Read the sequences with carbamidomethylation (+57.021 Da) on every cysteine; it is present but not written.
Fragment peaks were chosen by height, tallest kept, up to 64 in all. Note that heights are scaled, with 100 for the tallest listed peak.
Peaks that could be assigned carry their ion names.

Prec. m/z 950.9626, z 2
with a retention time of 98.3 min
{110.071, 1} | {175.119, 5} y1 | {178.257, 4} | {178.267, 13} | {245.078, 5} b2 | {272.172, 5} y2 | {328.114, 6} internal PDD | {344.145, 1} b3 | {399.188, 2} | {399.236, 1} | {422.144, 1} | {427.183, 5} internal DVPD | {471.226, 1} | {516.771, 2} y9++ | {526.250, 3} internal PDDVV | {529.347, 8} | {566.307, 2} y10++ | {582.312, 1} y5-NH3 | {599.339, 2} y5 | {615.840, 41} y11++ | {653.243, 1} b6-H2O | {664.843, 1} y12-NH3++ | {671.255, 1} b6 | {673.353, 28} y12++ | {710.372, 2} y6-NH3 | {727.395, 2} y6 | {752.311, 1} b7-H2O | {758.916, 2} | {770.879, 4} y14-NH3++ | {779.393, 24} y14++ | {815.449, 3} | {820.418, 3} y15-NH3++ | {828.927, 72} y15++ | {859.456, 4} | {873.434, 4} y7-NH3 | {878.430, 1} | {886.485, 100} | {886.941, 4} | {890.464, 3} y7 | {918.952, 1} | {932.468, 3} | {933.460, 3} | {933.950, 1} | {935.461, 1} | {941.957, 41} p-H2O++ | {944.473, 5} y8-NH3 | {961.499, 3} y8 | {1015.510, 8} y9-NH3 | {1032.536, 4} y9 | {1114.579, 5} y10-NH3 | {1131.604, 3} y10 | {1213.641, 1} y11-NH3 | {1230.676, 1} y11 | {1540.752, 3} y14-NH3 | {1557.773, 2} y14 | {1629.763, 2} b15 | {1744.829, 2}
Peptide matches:
#1 EDVPDDVVAAYQGNRPR [firm]
PTMs: none
Elemental formula: C80H125N25O29
Theoretical neutral mass: 1899.9075 Da
Share of listed intensity explained: 66%
Backbone bonds with an ion: 12 of 16
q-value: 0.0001
Taxon: Rhizobium etli
Precursor neutral mass: 1899.911 Da
Order taken from the database: E1-D2, P4-D5, G13-R15

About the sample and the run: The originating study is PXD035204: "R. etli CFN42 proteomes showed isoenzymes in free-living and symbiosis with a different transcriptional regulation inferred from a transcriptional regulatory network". Material from Rhizobium etli CFN 42 was analysed. The sample: strain: CFN42; material: free-living cells; setting: free-living culture; time: 6 h growth; medium: minimal medium with ammonium chloride and succinate. Cleavage enzyme: trypsin. Spectra were acquired by HCD fragmentation; the instrument was LTQ.